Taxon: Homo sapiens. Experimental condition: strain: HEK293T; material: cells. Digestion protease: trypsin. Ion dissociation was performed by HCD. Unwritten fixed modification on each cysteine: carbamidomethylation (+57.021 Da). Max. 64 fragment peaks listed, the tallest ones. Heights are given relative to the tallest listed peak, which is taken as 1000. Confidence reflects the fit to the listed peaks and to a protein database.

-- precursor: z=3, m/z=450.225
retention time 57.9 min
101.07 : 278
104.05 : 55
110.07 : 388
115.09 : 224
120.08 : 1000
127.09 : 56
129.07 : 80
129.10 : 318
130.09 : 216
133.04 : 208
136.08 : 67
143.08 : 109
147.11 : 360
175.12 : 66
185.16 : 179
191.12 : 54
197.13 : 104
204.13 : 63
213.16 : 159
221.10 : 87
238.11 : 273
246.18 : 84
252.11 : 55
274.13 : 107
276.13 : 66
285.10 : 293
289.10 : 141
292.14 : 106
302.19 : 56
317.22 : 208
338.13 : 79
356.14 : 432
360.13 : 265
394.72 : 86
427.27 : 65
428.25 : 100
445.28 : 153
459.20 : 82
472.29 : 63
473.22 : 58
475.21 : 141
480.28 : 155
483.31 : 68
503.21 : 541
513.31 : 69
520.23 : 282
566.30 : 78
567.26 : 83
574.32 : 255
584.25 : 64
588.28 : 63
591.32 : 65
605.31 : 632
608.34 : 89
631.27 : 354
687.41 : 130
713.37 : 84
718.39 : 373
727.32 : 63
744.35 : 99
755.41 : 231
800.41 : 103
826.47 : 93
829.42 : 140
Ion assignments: {"y1 +K": 147.11, "y2 +V": 246.18, "y3 +A": 317.22, "y4 +Q": 445.28, "y5 +C": 605.31, "y6 +L": 718.39, "b2 +HM(ox)": 285.10, "b3 +A": 356.14, "b4 +F": 503.21, "b4^2": 252.11, "b5 +Q": 631.27, "b6 +L": 744.35, "y1-H2O": 129.10, "y1-NH3": 130.09, "y4-H2O": 427.27, "y4-NH3": 428.25, "y5-NH3": 588.28, "y7-NH3": 829.42, "b2-CH4SO": 221.10, "b3-CH4SO": 292.14, "b3-H2O": 338.13, "b5-CH4SO": 567.26, "b6-NH3": 727.32, "a4": 475.21, "internal CQ": 289.10, "internal CQA": 360.13, "internal CQAV": 459.20, "internal LCQA": 473.22, "Q immonium": 101.07, "M immonium": 104.05, "H immonium": 110.07, "F immonium": 120.08, "C(cam) immonium": 133.04}
Possible peptides:
1. HM(ox)AFQLCQAVK, probability 0.99
Calculated mass: 1347.6428 Da
Explained intensity: 68%
Cleavages seen: 9 of 10
Source protein: Dual specificity protein kinase CLK2 (CLK2, P49760)
Taxon: Homo sapiens